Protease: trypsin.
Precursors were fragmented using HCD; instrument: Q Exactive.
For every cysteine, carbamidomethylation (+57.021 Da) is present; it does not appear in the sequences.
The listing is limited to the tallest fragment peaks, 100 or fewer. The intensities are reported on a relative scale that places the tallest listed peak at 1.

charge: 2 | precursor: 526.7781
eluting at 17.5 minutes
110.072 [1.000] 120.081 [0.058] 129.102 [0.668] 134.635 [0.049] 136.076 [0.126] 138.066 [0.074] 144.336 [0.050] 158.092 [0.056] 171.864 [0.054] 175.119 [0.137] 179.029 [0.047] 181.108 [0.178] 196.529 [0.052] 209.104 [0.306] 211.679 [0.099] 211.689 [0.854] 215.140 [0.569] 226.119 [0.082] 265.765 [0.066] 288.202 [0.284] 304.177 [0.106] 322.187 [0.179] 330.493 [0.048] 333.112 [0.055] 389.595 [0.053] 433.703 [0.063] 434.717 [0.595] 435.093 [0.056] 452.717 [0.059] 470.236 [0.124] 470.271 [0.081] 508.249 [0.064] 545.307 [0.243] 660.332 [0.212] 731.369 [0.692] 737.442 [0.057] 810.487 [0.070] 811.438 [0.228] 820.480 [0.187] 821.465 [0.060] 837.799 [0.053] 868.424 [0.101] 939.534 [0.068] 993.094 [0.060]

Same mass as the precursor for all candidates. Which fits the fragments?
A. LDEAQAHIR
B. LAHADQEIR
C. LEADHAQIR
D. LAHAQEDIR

B, which is LAHADQEIR.

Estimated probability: 0.99
Interpreted peaks: imm H 110.072, y1-NH3 158.092, y1 175.119, int AH-CO 181.108, int AH 209.104, y2 288.202, b3-H2O 304.177, b3 322.187, y7^2 434.717, y8^2 470.236, b5 508.249, y4 545.307, y5 660.332, y6 731.369, y7 868.424